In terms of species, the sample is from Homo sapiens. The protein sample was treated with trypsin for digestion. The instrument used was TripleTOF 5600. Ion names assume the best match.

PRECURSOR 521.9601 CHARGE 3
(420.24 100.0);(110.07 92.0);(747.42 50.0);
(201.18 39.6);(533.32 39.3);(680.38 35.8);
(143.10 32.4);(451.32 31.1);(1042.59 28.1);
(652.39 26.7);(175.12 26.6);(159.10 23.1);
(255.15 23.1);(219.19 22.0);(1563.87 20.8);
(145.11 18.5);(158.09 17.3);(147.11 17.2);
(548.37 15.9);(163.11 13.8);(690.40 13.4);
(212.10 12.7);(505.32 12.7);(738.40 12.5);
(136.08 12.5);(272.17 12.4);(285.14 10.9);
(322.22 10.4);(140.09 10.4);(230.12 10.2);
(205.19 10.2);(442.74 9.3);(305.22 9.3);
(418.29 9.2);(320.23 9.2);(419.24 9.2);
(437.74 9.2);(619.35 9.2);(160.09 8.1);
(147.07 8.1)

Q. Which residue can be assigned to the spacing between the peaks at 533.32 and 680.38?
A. The difference is 147.06, which corresponds to phenylalanine (F), residue mass 147.07.

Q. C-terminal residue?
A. The residue is arginine (R).

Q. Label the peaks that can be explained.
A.
* 175.12 = y1 +R
* 272.17 = y2 +P
* 619.35 = y5 +TFV
* 690.40 = y6 +A
* 747.42 = y7 +G
* 442.74 = y8++ +H
* 420.24 = b1 +[iTRAQ8plex]-D
* 533.32 = b2 +L
* 680.38 = b3 +F
* 437.74 = b5++ +HG
* 255.15 = y2-NH3
* 505.32 = a2
* 652.39 = a3
* 1563.87 = precursor
* 110.07 = imm(H)

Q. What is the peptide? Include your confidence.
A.
1. [iTRAQ8plex]-DLFHGATFVPR 0.99

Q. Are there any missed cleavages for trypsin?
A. None.

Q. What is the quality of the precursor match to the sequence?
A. theoretical_mz=521.9577; error=+4.6 ppm.

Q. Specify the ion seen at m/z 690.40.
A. The peak at m/z 690.40 is assigned to y6, which represents the last 6 residues (ATFVPR), charge 1+.